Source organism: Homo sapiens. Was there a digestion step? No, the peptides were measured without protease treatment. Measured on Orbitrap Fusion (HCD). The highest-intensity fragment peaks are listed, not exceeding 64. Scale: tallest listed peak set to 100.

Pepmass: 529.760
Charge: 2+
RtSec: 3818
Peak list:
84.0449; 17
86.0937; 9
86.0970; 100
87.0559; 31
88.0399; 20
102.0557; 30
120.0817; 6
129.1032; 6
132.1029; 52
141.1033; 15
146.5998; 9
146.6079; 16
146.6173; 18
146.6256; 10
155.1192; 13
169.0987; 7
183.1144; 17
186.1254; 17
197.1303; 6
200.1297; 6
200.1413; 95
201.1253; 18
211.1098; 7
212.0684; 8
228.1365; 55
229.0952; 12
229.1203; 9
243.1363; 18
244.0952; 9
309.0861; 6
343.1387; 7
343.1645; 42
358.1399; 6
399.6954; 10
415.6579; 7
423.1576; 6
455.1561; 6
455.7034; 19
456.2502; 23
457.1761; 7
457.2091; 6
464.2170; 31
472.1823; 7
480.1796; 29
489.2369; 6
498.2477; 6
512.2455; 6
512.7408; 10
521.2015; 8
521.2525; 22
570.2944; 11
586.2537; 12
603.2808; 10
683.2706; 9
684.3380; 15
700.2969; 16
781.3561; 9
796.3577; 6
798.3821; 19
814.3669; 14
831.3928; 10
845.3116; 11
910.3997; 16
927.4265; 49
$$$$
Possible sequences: {"NIDINNNEL": 0.99}
Modifications: none
Molecular formula: C43H71N13O18
Source protein: Outer kinetochore KNL1 complex subunit KNL1 (KNL1, Q8NG31)
Organism: Homo sapiens
Order taken from the database: N1-I2
Fragment ions:
imm E-H2O 84.04
imm L/I 86.10
a1+ 87.06
imm D 88.04
imm E 102.06
y1+ 132.10
a2+ 200.14
int. ID-CO 201.13
b2-NH3+ 211.11
b2+ 228.14
int. NN 229.10
int. ID 229.12
y2-H2O+ 243.14
int. NE 244.10
int. NNN 343.14
b3+ 343.16
int. NNE 358.14
b4+ 456.25
int. DINN 457.21
int. NNNE 472.18
y4+ 489.24
precursor-NH3++ 521.25
b5+ 570.29
y5-NH3+ 586.25
y5+ 603.28
b6+ 684.34
b7-NH3+ 781.36
b7+ 798.38
y7-NH3+ 814.37
y7+ 831.39
b8-NH3+ 910.40
b8+ 927.43